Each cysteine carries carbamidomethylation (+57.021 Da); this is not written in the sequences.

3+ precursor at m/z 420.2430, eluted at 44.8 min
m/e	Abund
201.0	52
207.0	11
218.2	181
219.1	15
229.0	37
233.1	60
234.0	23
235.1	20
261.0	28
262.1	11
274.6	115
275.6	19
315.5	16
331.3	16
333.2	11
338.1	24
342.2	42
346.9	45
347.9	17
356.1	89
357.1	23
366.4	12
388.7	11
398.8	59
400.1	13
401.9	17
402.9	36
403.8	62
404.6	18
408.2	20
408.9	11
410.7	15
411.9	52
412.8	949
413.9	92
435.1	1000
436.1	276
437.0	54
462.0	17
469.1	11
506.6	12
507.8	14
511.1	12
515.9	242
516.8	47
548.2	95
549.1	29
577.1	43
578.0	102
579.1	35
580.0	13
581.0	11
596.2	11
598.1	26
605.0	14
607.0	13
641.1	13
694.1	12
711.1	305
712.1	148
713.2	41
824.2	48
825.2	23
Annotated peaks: 338.1: y2, 435.1: y3, 218.2: y3²⁺, 548.2: y4, 274.6: y4²⁺, 515.9: y9²⁺, 229.0: b2, 598.1: b6, 711.1: b7, 356.1: b7²⁺, 824.2: b8, 412.8: b8²⁺, 201.0: a2, 549.1: y4 isotope, 712.1: b7 isotope, 825.2: b8 isotope
Rank 1: DIKPGSIIPYR (firm)
Mods: none
Theoretical neutral mass: 1257.7081 Da
Matched intensity: 69%
Backbone bonds with an ion: 5 of 10
Residues the ladder does not order: D1-I2, K3-S6, Y10-R11

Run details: enzyme=trypsin. Peptides were fragmented with CID. Low-resolution MS/MS; allow 0.5 m/z on fragment masses.